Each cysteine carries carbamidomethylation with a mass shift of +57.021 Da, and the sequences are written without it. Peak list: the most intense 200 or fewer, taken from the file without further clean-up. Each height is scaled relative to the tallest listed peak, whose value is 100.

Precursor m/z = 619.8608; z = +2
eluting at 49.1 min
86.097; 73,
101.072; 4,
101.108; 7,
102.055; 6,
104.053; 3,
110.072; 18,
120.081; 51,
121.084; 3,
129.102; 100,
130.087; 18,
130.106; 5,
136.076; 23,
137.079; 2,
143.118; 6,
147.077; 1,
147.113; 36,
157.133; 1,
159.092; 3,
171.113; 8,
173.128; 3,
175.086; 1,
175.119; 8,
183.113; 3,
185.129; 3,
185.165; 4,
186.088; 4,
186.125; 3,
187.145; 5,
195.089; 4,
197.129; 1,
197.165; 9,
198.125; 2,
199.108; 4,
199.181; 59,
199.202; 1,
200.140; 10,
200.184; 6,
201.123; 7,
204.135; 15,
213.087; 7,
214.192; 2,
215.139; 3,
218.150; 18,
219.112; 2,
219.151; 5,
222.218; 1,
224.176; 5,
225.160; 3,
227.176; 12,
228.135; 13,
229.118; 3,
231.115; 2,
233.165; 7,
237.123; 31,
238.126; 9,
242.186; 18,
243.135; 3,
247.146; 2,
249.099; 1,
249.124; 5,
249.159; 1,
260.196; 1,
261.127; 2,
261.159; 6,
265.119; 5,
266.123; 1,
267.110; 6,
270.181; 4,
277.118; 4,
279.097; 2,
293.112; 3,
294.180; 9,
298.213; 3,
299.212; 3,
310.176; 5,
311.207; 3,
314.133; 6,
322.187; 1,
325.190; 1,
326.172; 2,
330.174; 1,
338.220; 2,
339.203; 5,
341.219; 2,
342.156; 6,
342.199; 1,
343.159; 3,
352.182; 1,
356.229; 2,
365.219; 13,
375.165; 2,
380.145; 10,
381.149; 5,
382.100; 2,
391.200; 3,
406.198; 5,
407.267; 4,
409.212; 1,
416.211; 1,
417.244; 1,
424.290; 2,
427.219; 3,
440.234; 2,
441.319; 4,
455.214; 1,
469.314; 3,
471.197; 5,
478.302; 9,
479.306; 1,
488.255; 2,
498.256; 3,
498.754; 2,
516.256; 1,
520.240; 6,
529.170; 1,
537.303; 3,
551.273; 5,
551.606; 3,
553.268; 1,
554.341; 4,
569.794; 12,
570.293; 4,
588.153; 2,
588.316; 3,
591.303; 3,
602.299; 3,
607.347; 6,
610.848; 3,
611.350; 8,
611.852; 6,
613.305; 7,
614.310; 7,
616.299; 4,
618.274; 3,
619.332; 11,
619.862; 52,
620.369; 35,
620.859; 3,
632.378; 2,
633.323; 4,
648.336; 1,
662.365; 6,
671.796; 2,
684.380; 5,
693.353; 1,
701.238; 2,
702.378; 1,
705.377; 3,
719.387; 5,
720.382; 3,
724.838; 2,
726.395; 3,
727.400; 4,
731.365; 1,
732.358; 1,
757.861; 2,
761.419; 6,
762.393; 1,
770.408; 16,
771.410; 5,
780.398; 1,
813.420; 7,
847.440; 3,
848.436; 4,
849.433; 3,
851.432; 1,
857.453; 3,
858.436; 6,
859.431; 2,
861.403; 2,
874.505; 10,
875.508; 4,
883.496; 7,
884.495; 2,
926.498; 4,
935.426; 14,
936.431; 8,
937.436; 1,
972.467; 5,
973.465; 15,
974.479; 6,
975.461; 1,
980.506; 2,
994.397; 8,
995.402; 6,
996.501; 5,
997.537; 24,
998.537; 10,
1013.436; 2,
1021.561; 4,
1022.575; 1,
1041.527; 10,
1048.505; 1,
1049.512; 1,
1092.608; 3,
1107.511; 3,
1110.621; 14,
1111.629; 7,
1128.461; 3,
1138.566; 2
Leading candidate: KLNIYELFAK
Probability correct: 99%
Lower-ranked matches: n/a
Modified residues: none; Formula: C60H95N13O15; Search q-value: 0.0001; Organism: Psylliodes chrysocephalus; Residues the ladder does not order: none
Ion assignments: 147.113 [y1+ +K] | 218.150 [y2+ +A] | 365.219 [y3+ +F] | 478.302 [y4+ +L] | 607.347 [y5+ +E] | 770.408 [y6+ +Y] | 883.496 [y7+ +I] | 997.537 [y8+ +N] | 1110.621 [y9+ +L] | 242.186 [b2+ +KL] | 356.229 [b3+ +N] | 469.314 [b4+ +I] | 632.378 [b5+ +Y] | 761.419 [b6+ +E] | 874.505 [b7+ +L] | 1092.608 [b9+ +FA] | 129.102 [y1-H2O+] | 130.087 [y1-NH3+] | 200.140 [y2-H2O+] | 201.123 [y2-NH3+] | 980.506 [y8-NH3+] | 224.176 [b2-H2O+] | 225.160 [b2-NH3+] | 338.220 [b3-H2O+] | 339.203 [b3-NH3+] | 101.108 [a1+] | 214.192 [a2+] | 441.319 [a4+] | 611.350 [p-NH3++] | 619.862 [p++] | 341.219 [internal-LNI] | 391.200 [internal-NIY] | 406.198 [internal-IYE] | 520.240 [internal-NIYE] | 553.268 [internal-YELF] | 86.097 [L/I immonium] | 102.055 [E immonium] | 120.081 [F immonium] | 136.076 [Y immonium] | 121.084 [F immonium isotope] | 130.106 [y1-H2O+ isotope] | 137.079 [Y immonium isotope] | 479.306 [y4+ isotope] | 611.852 [p-NH3++ isotope] | 620.369 [p++ isotope] | 771.410 [y6+ isotope] | 875.508 [b7+ isotope] | 884.495 [y7+ isotope] | 998.537 [y8+ isotope] | 1111.629 [y9+ isotope]

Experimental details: This sample is of Psylliodes chrysocephalus origin. Experimental condition: material: whole body, adult females (pool of 4). Enzyme: trypsin. Instrument: Q Exactive, HCD.